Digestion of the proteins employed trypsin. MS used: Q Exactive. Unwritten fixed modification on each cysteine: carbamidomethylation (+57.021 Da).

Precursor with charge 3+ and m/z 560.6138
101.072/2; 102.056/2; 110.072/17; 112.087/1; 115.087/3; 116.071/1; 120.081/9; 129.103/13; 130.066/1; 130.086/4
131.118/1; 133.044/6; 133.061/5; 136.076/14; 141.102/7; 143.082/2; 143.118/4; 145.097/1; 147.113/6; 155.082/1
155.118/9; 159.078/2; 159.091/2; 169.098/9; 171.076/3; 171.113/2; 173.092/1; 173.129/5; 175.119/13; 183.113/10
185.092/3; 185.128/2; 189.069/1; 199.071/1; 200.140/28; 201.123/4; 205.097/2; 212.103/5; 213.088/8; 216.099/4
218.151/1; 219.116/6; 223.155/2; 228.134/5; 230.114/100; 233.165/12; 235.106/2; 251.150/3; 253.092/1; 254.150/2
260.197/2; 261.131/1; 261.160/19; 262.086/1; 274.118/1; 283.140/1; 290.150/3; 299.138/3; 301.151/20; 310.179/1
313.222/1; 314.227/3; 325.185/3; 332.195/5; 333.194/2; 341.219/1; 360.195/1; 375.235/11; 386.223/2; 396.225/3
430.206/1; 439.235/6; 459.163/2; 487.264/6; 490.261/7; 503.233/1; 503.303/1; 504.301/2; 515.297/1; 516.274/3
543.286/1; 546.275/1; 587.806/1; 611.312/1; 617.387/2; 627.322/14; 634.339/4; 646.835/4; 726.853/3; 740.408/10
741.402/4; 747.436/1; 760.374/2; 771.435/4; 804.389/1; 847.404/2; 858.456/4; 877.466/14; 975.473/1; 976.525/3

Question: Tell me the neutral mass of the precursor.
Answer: 1678.820 Da. Working: subtract the proton mass 1.00728 from the m/z, then multiply by 3.

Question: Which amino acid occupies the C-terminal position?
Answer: Arginine, symbol R.

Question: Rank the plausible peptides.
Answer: NLCTNTVHIHDVTR
Conf.: very strong, 99%

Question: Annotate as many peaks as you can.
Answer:
| m/z | ion |
|---|---|
| 200.14 | a2 |
| 110.07 | H immonium |
| 627.32 | y5 |
| 877.47 | y7 |
| 175.12 | y1 |
| 375.24 | y3 |
| 740.41 | y6 |
| 490.26 | y4 |
| 133.04 | C(cam) immonium |
| 439.24 | y7(2+) |
| 228.13 | b2 |
| 646.84 | y11(2+) |
| 976.53 | y8 |
| 726.85 | y12(2+) |
| 587.81 | y10-17(2+) |
| 503.23 | int(HIHD) |
| 112.09 | R-17 immonium |

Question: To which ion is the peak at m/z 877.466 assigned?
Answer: The peak at m/z 877.466 belongs to y7, i.e. the last 7 residues (HIHDVTR), charge 1+.

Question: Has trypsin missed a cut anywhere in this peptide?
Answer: Missed cleavages: none.

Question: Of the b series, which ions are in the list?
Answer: b2.